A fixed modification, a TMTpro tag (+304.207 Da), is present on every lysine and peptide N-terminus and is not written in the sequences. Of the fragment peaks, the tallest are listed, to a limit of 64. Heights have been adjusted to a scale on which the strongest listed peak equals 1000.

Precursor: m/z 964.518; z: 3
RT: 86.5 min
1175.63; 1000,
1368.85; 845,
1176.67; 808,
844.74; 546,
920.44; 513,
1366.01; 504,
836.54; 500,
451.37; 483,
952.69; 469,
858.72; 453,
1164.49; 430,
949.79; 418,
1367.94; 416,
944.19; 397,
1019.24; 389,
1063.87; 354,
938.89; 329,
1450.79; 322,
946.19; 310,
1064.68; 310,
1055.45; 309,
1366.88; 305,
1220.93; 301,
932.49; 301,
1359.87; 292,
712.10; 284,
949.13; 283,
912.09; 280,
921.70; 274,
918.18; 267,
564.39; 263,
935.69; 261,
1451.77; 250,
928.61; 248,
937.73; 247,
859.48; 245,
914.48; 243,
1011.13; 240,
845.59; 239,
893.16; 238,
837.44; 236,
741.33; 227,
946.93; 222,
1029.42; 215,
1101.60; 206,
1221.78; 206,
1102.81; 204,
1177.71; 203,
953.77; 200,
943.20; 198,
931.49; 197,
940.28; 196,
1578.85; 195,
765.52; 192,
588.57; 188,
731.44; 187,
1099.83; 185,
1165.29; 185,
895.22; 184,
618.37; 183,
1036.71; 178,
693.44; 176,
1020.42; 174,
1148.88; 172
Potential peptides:
1. AIELLQEFSDQHPENAAEIK via the M+1 peak | 0.85
Modifications: only the fixed ones | Chemical formula: C116[13C]14H206N28[15N]4O41 | Calculated mass: 2889.5369 Da | Bond coverage: 12 of 19 | Organism: Homo sapiens | Measured neutral mass: 2890.532 Da (M+1 peak) | Residues whose order the peaks leave open: A1-E3, Q6-E7, F8-D10, P13-E14, N15-A16
Peak annotations: 451.37 y1 | 564.39 y2 | 588.57 y8^2 | 618.37 b3 | 693.44 y3 | 712.10 y10-H2O^2 | 731.44 b4 | 844.74 b5 | 845.59 b5 13C | 858.72 b12^2 | 949.79 y6 | 1063.87 b16^2 | 1099.83 b17^2 | 1101.60 b7 | 1164.49 b18^2 | 1175.63 y8 | 1176.67 y8 13C | 1220.93 b19^2 | 1450.79 b10 | 1451.77 b10 13C | 1578.85 b11

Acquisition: The biological material was derived from Homo sapiens. Sample conditions: strain: HEK293T; material: cultured cells; extract: AHA-labelled newly synthesized proteins, streptavidin enrichment. Digested with trypsin. Spectra were recorded on Orbitrap Fusion Lumos using CID fragmentation. Expect fragment mass errors of up to 0.5 m/z.